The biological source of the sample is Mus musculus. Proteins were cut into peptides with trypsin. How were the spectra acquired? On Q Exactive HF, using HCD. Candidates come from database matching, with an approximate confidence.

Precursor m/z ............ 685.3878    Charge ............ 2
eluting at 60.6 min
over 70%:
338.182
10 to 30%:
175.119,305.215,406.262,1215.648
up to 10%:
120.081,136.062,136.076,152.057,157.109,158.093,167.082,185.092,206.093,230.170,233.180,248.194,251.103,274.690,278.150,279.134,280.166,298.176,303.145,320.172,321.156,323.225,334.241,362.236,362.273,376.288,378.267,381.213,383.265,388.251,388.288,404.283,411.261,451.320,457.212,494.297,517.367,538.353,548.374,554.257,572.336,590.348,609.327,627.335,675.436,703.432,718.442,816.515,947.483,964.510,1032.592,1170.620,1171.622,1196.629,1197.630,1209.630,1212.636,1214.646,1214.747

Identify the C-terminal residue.
It is arginine (R).

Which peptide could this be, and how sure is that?
1. [+304.2071]-TPSLITDYR [99%]

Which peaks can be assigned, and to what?
y1 175.119
y2 338.182
y4 554.257
y8 964.510
b1 406.262
b3 590.348
b4 703.432
b5 816.515
b7 1032.592
y1-H2O 157.109
y1-NH3 158.093
y2-H2O 320.172
y2-NH3 321.156
y8-NH3 947.483
b3-H2O 572.336
a1 378.267
a4 675.436
PS-H2O internal 167.082
PS internal 185.092
PSL-H2O internal 280.166
PSL internal 298.176
PSLI internal 411.261
PSLITD internal 627.335
immonium Y 136.076
whole tag 305.215